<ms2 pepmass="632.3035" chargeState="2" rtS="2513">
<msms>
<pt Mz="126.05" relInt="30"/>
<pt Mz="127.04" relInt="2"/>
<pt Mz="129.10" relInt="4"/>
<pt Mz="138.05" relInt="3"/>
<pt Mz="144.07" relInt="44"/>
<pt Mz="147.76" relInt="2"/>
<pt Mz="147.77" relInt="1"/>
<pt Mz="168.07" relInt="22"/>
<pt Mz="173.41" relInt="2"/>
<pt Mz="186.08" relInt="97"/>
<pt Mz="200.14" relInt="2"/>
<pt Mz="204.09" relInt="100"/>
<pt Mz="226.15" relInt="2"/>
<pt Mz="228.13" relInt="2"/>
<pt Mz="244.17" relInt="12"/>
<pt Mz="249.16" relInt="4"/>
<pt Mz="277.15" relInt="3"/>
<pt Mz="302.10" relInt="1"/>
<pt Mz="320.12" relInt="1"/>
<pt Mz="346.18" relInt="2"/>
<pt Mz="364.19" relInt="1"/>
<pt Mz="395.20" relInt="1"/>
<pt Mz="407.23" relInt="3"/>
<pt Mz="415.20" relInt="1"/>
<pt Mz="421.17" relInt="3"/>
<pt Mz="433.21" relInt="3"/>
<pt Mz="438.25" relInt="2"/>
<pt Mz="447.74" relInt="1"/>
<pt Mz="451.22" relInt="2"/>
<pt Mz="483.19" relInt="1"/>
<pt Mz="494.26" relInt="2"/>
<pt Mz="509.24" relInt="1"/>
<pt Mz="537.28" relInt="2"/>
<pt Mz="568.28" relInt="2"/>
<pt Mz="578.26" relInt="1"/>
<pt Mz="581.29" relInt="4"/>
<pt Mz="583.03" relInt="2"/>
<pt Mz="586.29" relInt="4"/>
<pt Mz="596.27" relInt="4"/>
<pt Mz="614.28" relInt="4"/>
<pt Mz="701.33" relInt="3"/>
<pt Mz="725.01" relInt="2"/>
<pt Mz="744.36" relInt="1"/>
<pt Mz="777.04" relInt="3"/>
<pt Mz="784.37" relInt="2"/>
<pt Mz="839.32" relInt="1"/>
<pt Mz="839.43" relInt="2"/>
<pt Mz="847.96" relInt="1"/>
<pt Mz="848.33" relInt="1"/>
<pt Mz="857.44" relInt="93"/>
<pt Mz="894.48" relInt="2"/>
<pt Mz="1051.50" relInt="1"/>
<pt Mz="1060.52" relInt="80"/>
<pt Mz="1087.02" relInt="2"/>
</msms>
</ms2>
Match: unidentified
Measured neutral mass: 1262.592 Da

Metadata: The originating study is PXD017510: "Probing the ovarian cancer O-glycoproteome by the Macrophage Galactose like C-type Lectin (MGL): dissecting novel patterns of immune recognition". Sample origin: Homo sapiens. The study probes the ovarian cancer O-glycoproteome for Tn-carrying glycopeptides that bind the dendritic cell lectin MGL, using lectin weak affinity chromatography with MGL or VVA on glycoengineered ovarian cancer cells (COSMC knockout SimpleCells) and tumor tissues. These runs are VVA-enriched glycopeptides from total cell lysate or secretome of two ovarian cancer cell lines. The digest was prepared with trypsin. The peptide ions were fragmented by HCD; the mass spectrometer was Orbitrap Fusion.